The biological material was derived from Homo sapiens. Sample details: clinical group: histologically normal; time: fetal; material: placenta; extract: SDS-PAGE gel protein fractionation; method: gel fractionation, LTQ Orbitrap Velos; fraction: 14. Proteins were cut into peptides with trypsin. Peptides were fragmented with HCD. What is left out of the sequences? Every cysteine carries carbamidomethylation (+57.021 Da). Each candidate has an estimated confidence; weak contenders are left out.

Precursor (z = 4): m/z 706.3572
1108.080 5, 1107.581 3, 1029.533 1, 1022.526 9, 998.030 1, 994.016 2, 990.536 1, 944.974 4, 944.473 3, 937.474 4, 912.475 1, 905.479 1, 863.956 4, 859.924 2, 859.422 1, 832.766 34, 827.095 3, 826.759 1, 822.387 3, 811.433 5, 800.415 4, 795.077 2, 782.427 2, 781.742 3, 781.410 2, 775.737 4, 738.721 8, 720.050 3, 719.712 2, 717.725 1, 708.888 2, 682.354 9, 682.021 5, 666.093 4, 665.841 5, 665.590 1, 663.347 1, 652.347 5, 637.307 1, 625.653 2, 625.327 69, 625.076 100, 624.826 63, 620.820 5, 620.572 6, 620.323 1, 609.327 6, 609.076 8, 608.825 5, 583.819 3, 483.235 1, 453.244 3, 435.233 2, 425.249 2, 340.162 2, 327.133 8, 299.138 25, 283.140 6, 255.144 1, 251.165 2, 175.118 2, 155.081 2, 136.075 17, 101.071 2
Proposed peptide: YYPGQGLGLM[Oxidation]YFIHYYLPEGLRR
Match probability: 99%
Modified residues: oxidation on M10; Theoretical neutral mass: 2821.4050 Da; Bonds covered: 16 of 22; Protein: 11-beta-hydroxysteroid dehydrogenase type 2 (HSD11B2, P80365); Residues: 338-360; Species: Homo sapiens; Neutral mass: 2821.400 Da; Residues the ladder does not order: Y15-E19, G20-R22
Peak assignments: 101.07: Q immonium | 136.08: Y immonium | 155.08: int PG | 175.12: y1+ | 251.17: y4++ | 283.14: int PGQ | 299.14: a2+ | 327.13: b2+ | 340.16: int PGQG | 435.23: y10+++ | 453.24: int PGQGL | 583.82: y9++ | 624.83: y21++++ | 625.08: y21++++ M+1 | 625.33: y21++++ M+2 | 652.35: y10++ | 665.59: y22++++ | 682.02: y16+++ | 682.35: y16+++ M+1 | 708.89: y11++ | 719.71: y17+++ | 720.05: y17+++ M+1 | 738.72: y18+++ | 781.41: y19+++ | 781.74: y19+++ M+1 | 782.43: y12++ | 800.42: y20+++ | 832.77: y21+++ | 863.96: y13++ | 905.48: y14-CH4SO++ | 937.47: y14++ | 994.02: y15++ | 1022.53: y16++ | 1107.58: y18++ | 1108.08: y18++ M+1